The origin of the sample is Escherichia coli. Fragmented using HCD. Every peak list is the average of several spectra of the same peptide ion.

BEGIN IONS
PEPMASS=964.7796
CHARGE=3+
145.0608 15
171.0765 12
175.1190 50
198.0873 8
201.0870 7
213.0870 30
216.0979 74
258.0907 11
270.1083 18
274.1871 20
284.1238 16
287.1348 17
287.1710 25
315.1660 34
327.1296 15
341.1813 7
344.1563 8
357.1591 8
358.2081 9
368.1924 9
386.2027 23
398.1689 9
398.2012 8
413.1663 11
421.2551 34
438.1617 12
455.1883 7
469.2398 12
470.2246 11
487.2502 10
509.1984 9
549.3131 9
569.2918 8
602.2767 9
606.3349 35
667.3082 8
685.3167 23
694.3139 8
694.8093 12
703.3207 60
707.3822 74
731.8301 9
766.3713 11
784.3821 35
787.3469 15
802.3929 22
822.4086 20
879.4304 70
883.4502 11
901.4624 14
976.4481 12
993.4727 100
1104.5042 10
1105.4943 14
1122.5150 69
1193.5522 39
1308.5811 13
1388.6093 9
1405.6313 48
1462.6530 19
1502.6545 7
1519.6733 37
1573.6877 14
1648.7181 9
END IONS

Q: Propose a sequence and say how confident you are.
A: SGAVATDTVVNTGAEGGPDAENGDTGQFVR
Confidence: 0.99
Other candidates: none found

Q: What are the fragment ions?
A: 145.0608: b2 | 175.1190: y1 | 198.0873: b3-18 | 201.0870: AE internal | 213.0870: PD internal | 216.0979: b3 | 270.1083: GPD internal | 274.1871: y2 | 284.1238: PDA internal | 287.1348: TGQ internal | 287.1710: a4 | 315.1660: b4 | 327.1296: GGPD internal | 344.1563: NTGA internal | 358.2081: a5 | 368.1924: b5-18 | 386.2027: b5 | 413.1663: PDAE internal | 421.2551: y3 | 469.2398: b6-18 | 487.2502: b6 | 549.3131: y4 | 602.2767: b7 | 606.3349: y5 | 685.3167: b8-18 | 694.3139: y13-18^2 | 694.8093: y13-17^2 | 703.3207: b8 | 707.3822: y6 | 731.8301: y14^2 | 784.3821: b9-18 | 802.3929: b9 | 822.4086: y7 | 879.4304: y8 | 883.4502: b10-18 | 901.4624: b10 | 976.4481: y9-17 | 993.4727: y9 | 1104.5042: y10-18 | 1105.4943: y10-17 | 1122.5150: y10 | 1193.5522: y11 | 1308.5811: y12 | 1388.6093: y13-17 | 1405.6313: y13 | 1462.6530: y14 | 1502.6545: y15-17 | 1519.6733: y15 | 1648.7181: y16